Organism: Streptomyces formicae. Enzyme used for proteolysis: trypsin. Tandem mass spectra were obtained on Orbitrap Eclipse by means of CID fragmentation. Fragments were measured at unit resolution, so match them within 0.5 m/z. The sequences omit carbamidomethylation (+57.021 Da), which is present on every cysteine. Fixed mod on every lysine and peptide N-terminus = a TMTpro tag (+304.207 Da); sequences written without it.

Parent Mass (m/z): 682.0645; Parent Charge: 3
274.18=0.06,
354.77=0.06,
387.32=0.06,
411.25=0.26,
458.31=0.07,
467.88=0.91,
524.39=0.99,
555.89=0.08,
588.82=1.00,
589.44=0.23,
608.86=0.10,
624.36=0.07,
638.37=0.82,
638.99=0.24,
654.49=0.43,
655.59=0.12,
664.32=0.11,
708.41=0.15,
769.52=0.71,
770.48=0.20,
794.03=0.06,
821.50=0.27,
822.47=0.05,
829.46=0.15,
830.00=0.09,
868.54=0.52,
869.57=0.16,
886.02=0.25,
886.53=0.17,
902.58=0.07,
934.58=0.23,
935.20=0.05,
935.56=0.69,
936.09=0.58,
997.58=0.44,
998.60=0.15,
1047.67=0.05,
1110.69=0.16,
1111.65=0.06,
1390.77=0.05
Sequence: CTAALLLEVDPVALVR - confident, 99%
Monoisotopic mass: 2043.1723 Da | Explained intensity: 84% | Backbone bonds with an ion: 11 of 15 | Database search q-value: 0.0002 | Order not fixed by the main ion series: C1-A4, P11-V12
Fragment assignments: {"588.82": "b8^2+", "524.39": "b7^2+", "467.88": "b6^2+", "638.37": "b9^2+", "769.52": "y7", "935.56": "b15^2+", "868.54": "y8", "997.58": "y9", "654.49": "y6", "821.50": "b5", "411.25": "b5^2+", "886.02": "b14^2+", "934.58": "b6", "770.48": "y7 M+1", "869.57": "y8 M+1", "1110.69": "y10", "998.60": "y9 M+1", "708.41": "b4", "829.46": "b13^2+", "655.59": "y6 M+1", "555.89": "y10^2+", "458.31": "y4", "387.32": "y3", "274.18": "y2", "794.03": "b12^2+", "1111.65": "y10 M+1", "354.77": "b4^2+", "822.47": "b5 M+1", "1390.77": "b10", "1047.67": "b7"}